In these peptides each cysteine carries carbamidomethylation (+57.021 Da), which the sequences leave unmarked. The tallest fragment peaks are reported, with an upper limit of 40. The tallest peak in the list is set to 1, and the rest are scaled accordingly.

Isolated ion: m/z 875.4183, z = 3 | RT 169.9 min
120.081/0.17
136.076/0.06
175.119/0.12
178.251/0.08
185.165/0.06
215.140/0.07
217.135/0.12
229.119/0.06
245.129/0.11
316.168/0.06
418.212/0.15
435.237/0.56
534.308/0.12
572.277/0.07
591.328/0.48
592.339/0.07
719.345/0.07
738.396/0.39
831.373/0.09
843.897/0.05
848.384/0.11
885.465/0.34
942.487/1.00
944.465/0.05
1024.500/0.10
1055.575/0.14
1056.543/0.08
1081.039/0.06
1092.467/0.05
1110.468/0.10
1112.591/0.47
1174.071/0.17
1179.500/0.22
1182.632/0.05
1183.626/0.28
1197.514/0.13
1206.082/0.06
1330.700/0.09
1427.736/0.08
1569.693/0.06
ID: LTNDQFEFDSPFAGLGFFGVPYR (0.99)
Calculated mass: 2623.2383 Da; Precursor mass error: -2.0 ppm; Cleavages seen: 16 of 22; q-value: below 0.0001; From protein: FACT complex subunit spt-16 (spt-16, Q9N5R9); Species: Caenorhabditis elegans; Precursor neutral mass: 2623.233 Da; Residues the ladder does not order: L1-T2, N3-Q5, F8-S10, P21-Y22
Explained peaks:
942.487 y8+
435.237 y3+
591.328 y5+
1112.591 y10+
738.396 y6+
885.465 y7+
1183.626 y11+
1179.500 b10-H2O+
120.081 imm F
418.212 y3-NH3+
1055.575 y9+
1197.514 b10+
175.119 y1+
217.135 internal PF-CO
534.308 y4+
245.129 internal PF
848.384 b7+
1330.700 y12+
719.345 b6+
572.277 b5+
215.140 b2+
316.168 internal PFA
136.076 imm Y
1569.693 b14+
1092.467 b9-H2O+
944.465 y17-H2O++

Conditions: Material from Caenorhabditis elegans was analysed. Conditions of this sample: material: whole body; genotype: wild type; treatment: Pseudomonas lurida MYb11; time: 12 h post L4 (young adult); medium: peptone-free medium plates. Digestion protease: trypsin. Fragmentation was carried out by HCD, with Orbitrap Fusion Lumos as the instrument.